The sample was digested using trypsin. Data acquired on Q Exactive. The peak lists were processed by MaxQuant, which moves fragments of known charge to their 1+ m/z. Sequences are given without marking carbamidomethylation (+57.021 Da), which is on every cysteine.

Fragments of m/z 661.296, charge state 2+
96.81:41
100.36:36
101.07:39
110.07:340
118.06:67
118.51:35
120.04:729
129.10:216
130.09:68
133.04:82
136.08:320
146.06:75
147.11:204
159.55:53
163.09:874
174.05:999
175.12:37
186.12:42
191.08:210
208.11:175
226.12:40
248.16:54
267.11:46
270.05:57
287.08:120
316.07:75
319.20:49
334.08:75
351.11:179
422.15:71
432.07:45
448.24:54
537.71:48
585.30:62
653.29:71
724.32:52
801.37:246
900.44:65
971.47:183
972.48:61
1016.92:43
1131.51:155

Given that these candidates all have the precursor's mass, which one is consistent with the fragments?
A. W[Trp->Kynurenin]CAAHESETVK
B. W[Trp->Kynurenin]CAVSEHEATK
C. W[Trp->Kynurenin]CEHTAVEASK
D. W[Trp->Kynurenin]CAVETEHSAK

Option B, W[Trp->Kynurenin]CAVSEHEATK.

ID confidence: 90%
Peak annotations:
ion	m/z
a1	163.09
Imm-H	110.07
y7	801.37
y1-H2O	129.10
y1	147.11
y9	971.47
b2	351.11
y10	1131.51
Imm-C(cam)	133.04
b3	422.15
y1-NH3	130.09
y8	900.44
y5	585.30
y2	248.16
y4	448.24
y3	319.20
b9++	537.71
EH internal	267.11